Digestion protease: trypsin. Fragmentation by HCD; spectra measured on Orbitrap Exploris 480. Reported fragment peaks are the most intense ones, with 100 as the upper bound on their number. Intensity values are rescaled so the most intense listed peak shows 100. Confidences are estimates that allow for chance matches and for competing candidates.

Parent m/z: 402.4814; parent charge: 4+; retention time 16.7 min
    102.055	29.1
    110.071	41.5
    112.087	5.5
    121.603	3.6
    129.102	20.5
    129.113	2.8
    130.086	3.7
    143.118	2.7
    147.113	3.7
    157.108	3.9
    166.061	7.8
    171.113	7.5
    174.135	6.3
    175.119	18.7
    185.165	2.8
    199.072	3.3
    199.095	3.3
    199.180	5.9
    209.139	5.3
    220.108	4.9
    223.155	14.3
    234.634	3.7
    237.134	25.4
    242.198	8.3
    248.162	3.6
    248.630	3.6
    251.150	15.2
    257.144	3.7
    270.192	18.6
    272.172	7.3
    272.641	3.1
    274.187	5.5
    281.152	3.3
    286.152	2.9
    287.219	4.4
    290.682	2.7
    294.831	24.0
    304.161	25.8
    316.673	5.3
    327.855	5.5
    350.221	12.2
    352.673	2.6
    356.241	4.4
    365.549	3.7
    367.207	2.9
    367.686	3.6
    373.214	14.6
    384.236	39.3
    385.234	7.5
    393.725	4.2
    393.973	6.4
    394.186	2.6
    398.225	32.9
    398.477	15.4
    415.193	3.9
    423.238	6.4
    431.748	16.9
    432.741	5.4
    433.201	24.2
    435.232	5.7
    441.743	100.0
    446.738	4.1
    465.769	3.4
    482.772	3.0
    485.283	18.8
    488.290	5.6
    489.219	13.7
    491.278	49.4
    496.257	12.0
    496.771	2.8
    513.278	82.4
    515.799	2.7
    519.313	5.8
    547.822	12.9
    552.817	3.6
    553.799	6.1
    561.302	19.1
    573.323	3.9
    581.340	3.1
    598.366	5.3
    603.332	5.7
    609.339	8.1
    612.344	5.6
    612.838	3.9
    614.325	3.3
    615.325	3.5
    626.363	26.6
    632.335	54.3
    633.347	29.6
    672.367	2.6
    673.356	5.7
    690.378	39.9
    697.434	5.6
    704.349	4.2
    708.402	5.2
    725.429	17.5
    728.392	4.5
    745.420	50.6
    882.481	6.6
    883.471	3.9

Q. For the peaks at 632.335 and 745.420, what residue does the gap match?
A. The interval measures 113.085 and matches leucine or isoleucine (L/I), residue mass 113.084.

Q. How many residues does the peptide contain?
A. 13 residues long.

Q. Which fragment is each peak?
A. {"y7++": 441.74, "b4": 513.28, "y5": 632.34, "y6": 745.42, "y8++": 491.28, "imm H": 110.07, "b3": 384.24, "precursor-NH3++++": 398.23, "imm E": 102.06, "b5": 626.36, "y2": 304.16, "int VH": 237.13, "y3": 433.20, "y7+++": 294.83, "y4": 561.30, "a4": 485.28, "y1": 175.12, "b2": 270.19, "b6": 725.43, "b7++": 431.75, "precursor-NH3++++ M+1": 398.48, "int HL": 251.15, "y6++": 373.21, "int HL-CO": 223.16, "y9++": 547.82, "int LVH": 350.22, "a2": 242.20, "b5-NH3": 609.34, "y7": 882.48, "b7-NH3++": 423.24, "y10-H2O++": 603.33, "a6": 697.43, "y10++": 612.34, "b8++": 488.29, "y8+++": 327.86, "imm R-NH3": 112.09, "y7-H2O++": 432.74, "int VH-CO": 209.14, "y5++": 316.67, "a5": 598.37, "b6-NH3": 708.40, "y6-NH3": 728.39, "a3": 356.24, "y1-H2O": 157.11, "y3-H2O": 415.19, "b4++": 257.14, "y9+++": 365.55, "b4-NH3++": 248.63, "y5-H2O": 614.33, "y4++": 281.15, "y4-NH3++": 272.64, "b3-NH3": 367.21, "y2-H2O": 286.15, "a1": 129.11}

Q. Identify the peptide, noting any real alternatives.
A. RINELVHLAKEER [firm]

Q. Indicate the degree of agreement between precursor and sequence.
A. Computed m/z 402.4810, giving +0.9 ppm error.